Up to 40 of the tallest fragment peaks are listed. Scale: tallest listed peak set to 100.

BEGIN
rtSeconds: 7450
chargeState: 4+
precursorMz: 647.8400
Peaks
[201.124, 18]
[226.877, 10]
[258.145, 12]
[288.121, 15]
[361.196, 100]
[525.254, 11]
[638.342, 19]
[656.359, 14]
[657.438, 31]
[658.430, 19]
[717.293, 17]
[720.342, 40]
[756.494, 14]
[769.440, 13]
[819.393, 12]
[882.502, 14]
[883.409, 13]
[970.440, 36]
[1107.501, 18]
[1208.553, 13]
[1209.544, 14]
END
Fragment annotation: int. TAD 288.121 | y2 361.196 | b7 819.393
Shortlist: {"EEFDKIGAVEMLAPALLTADLWR": "60%"}
Probable second peptide in the scan: EKLGDLLLASEVITHSYPFDWR/4 at m/z 648.09, with b2 258.145 | b6 656.359 | y5 720.342 | y6 883.409 | y7 970.440 | y8 1107.501 | y9 1208.553

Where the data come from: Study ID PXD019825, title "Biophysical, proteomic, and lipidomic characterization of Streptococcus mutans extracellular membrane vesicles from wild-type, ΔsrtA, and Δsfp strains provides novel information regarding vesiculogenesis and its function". Sample from Streptococcus mutans serotype C. Experimental condition: material: cytoplasmic membrane; medium: Terleckyj defined medium; genotype: srtA deletion. The sample was digested using trypsin. Which instrument? Q Exactive HF.